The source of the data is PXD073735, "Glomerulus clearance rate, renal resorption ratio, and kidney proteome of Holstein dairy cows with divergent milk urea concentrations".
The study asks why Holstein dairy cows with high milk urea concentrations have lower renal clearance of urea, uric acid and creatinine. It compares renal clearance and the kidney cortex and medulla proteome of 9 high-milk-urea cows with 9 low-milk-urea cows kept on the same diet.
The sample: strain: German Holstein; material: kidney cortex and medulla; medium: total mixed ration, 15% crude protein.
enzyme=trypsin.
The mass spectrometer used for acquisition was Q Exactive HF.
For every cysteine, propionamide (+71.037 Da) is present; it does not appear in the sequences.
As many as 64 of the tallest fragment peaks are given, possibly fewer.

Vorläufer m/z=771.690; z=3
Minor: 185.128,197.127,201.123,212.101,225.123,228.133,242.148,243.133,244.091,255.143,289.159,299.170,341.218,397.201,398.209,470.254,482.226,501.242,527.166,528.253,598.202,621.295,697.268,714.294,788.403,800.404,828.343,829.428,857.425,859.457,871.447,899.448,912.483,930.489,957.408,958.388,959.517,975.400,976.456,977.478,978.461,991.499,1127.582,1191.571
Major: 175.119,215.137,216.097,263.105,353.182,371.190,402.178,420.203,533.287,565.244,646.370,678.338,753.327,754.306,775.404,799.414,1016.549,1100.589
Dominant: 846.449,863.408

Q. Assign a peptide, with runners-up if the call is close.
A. QDGNEAVGGFFSQIGQLYM[Oxidation]VH (confidence 99%)

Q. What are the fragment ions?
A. 255.143 = y2 +VH, 402.178 = y3 +M[Oxidation], 565.244 = y4 +Y, 678.338 = y5 +L, 863.408 = y7 +GQ, 1191.571 = y10 +SQI, 244.091 = b2 +QD, 714.294 = b7, 828.343 = b9 +GG, 975.400 = b10 +F, 501.242 = y4-CH4SO, 912.483 = y8-CH4SO, 1127.582 = y10-CH4SO, 527.166 = b5-NH3, 598.202 = b6-NH3, 697.268 = b7-NH3, 753.327 = b8-H2O, 754.306 = b8-NH3, 957.408 = b10-H2O, 958.388 = b10-NH3, 216.097 = a2, 228.133 = internal AVG, 299.170 = internal QIG

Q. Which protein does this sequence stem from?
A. Glioblastoma amplified sequence (NIPSNAP2, Q3SWX4), residues 214 to 234.

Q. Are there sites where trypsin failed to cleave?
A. Zero.

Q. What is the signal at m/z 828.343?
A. The signal at m/z 828.343 corresponds to b9, namely the first 9 residues (QDGNEAVGG), charge 1+.

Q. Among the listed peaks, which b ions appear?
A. b2, b7, b9 and b10.